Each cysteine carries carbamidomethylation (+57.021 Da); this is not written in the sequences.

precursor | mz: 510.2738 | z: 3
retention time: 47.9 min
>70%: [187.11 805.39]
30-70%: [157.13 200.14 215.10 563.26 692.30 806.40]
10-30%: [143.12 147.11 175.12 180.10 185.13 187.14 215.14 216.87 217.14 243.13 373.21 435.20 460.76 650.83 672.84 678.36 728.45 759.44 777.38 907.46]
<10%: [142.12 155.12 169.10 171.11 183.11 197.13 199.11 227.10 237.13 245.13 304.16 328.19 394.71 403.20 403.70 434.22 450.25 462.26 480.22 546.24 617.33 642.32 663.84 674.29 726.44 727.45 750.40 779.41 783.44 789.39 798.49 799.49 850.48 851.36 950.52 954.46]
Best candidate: no confident match

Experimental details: The sample under study is from Bos taurus. The sample: material: testes parenchyma. The digesting enzyme was trypsin. MS/MS on Q Exactive, fragmentation by HCD.